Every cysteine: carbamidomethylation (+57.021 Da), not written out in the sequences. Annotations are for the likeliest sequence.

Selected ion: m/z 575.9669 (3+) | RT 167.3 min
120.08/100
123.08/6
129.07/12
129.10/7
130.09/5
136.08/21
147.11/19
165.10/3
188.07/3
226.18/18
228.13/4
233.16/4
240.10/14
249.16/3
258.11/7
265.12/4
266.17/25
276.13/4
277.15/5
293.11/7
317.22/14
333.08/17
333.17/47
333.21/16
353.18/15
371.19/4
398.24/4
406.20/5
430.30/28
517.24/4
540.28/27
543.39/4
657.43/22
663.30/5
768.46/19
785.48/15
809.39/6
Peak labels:
| m/z | ion |
|---|---|
| 147.11 | y1 |
| 317.22 | y3 |
| 430.30 | y4 |
| 543.39 | y5 |
| 657.43 | y6 |
| 785.48 | y7 |
| 258.11 | b2 |
| 371.19 | b3 |
| 663.30 | b5 |
| 129.10 | y1-H2O |
| 130.09 | y1-NH3 |
| 768.46 | y7-NH3 |
| 240.10 | b2-H2O |
| 353.18 | b3-H2O |
| 228.13 | int. NI |
| 249.16 | int. LY-CO |
| 265.12 | int. YE-CO |
| 276.13 | int. FQ |
| 277.15 | int. LY |
| 293.11 | int. YE |
| 398.24 | int. NILG |
| 406.20 | int. LYE |
| 120.08 | imm. F |
| 136.08 | imm. Y |
Rank 1: EQLYEMFQNILGIK
ID confidence: very strong
Alternatives: none close
Modifications: none; Theoretical neutral mass: 1724.8807 Da; Bond coverage: 9 of 13; Observed mass: 1724.879 Da; Order taken from the database: E1-Q2, Y4-E5, M6-F7, G12-I13

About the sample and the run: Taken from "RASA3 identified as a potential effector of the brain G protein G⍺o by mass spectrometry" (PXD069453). Derived from Mus musculus. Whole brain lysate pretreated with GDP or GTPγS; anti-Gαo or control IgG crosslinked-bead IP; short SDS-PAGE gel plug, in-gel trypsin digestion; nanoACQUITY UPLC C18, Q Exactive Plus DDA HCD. Enzyme: trypsin. Spectra from Q Exactive Plus.